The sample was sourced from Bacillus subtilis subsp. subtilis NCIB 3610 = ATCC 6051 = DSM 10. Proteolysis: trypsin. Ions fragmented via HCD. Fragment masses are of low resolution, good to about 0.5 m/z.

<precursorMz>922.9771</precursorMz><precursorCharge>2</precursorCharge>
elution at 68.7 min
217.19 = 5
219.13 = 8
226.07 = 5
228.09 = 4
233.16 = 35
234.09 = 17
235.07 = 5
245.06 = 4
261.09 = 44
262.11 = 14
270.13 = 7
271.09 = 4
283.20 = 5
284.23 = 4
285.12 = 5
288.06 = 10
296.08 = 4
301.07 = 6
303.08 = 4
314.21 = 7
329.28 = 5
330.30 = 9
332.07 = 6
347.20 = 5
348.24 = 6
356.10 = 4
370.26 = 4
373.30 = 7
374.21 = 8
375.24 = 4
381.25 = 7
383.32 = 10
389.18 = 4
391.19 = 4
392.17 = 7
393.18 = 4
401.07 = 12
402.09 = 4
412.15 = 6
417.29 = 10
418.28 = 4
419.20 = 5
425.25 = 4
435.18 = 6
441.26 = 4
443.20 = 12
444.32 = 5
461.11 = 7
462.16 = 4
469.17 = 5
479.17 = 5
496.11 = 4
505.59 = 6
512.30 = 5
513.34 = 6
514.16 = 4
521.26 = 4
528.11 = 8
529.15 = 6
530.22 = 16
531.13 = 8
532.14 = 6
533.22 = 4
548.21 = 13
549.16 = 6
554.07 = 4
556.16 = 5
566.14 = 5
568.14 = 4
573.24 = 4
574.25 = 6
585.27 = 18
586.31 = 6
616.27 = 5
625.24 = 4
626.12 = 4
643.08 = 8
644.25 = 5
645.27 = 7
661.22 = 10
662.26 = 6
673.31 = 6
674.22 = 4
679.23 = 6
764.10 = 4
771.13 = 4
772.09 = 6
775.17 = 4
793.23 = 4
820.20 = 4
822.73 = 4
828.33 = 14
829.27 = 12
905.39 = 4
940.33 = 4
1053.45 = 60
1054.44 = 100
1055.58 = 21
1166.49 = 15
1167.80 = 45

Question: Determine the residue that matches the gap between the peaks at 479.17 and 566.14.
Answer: For a gap of 86.97, the match is serine (S), with residue mass 87.03.

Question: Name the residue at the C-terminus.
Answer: K, that is, lysine.

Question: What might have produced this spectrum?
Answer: FLMSSILPQGWGFFSK (confident)

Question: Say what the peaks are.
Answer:
234.09 y2
381.25 y3
528.11 y4
585.27 y5
828.33 y7
1053.45 y9
1166.49 y10
261.09 b2
392.17 b3
479.17 b4
566.14 b5
679.23 b6
374.21 b3-H2O
461.11 b4-H2O
548.21 b5-H2O
661.22 b6-H2O
233.16 a2
549.16 b5-H2O iso1
586.31 y5 iso1

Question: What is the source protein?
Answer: Uncharacterized protein YitP (yitP, O06751), residues 40 to 55.